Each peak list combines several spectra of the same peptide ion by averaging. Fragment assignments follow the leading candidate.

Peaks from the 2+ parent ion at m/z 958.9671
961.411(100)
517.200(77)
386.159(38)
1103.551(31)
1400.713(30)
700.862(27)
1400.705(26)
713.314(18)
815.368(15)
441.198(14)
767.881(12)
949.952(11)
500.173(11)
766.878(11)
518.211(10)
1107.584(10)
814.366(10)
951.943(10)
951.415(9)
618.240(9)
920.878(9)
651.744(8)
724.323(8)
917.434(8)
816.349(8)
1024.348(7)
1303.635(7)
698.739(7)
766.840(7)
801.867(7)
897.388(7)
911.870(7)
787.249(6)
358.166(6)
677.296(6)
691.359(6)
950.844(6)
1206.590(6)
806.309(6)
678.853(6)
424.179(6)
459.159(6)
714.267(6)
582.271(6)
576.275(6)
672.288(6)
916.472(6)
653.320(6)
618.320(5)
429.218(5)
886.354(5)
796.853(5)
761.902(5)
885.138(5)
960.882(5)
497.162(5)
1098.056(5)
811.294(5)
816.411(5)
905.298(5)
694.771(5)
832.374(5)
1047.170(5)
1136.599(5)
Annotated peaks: 358.166 = a4, 386.159 = b4, 429.218 = int MPVT, 500.173 = b5-NH3, 517.200 = b5, 518.211 = b5 iso1, 576.275 = y6-H2O, 691.359 = y7, 700.862 = y14 2+, 713.314 = b7, 814.366 = b8, 949.952 = p-H2O 2+, 1103.551 = y11, 1303.635 = y13, 1400.713 = y14
Likeliest peptide: GDNVMPVTPSLDPATSTSK
Confidence: good, 90%
Next best: none found
Modified residues: none; Intensity explained: 40%; Bonds covered: 6 of 18; Residues the ladder does not order: G1-V4, P9-D12, P13-K19

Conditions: The sample was obtained from Zea mays. Note that fragmentation was by CID.